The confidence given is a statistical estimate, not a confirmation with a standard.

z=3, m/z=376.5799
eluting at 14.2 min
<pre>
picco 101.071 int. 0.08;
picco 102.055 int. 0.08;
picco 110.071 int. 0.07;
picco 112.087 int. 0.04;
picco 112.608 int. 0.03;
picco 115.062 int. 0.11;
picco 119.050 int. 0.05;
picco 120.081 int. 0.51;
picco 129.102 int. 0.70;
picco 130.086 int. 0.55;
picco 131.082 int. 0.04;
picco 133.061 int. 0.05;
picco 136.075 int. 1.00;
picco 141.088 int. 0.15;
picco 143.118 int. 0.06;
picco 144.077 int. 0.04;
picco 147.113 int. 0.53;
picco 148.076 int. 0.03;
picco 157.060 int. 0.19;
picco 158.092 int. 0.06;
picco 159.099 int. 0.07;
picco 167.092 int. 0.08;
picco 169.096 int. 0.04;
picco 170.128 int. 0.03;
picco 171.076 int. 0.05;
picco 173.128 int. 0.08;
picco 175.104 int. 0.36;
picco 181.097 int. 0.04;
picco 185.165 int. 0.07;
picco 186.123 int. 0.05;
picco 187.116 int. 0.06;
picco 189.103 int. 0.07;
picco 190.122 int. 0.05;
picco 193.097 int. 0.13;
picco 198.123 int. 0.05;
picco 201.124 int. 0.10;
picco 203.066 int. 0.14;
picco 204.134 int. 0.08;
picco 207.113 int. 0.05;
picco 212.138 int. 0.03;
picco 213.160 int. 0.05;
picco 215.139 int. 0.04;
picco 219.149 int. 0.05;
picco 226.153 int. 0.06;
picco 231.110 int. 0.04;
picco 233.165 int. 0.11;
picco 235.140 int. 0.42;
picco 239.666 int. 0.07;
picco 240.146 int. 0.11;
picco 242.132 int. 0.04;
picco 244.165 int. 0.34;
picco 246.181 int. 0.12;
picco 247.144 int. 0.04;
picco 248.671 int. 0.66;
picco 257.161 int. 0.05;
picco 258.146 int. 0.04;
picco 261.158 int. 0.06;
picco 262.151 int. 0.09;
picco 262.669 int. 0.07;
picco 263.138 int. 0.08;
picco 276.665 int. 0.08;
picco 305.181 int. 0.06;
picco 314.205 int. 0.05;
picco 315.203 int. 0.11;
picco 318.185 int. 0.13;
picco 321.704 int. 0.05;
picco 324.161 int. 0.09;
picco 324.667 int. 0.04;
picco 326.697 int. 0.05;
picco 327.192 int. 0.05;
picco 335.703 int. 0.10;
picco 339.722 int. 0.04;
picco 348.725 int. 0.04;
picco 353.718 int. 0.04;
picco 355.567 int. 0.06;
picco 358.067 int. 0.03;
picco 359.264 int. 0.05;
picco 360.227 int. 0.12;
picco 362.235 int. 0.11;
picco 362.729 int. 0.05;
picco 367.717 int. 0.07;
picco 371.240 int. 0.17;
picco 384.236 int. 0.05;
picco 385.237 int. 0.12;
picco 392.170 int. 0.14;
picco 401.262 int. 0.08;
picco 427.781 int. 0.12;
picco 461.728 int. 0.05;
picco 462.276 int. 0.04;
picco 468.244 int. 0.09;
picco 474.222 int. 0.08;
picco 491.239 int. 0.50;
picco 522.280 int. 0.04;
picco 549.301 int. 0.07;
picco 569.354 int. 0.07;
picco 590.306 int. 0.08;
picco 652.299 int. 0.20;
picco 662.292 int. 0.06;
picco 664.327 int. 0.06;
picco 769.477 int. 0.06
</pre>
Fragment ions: 129.102 y1-H2O, 130.086 y1-NH3, 147.113 y1, 385.237 b7^2, 246.181 y2, 335.703 b6^2, 401.262 y7^2, 276.665 b5-NH3^2, 569.354 b5, 769.477 b7, 326.697 b6-H2O^2, 384.236 b4, 359.264 y3, 327.192 b6-NH3^2, 112.087 imm. R-NH3
Putative peptide: RGLGK(cam)TVLVK, medium, 75%; alternatively (cam)-RGLGKTVLVK, very low, 15%
Taxon: Homo sapiens

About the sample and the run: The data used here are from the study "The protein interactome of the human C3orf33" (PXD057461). Species of origin: Homo sapiens. Experimental condition: strain: U2OS; material: cells; genotype: stable expression of 3xFlag-tagged C3orf33; treatment: anti-Flag affinity purification; medium: DMEM high glucose with 10% FBS; extract: anti-Flag bead eluate (3xFlag peptide competition). The protein sample was treated with trypsin for digestion. The data come from Q Exactive.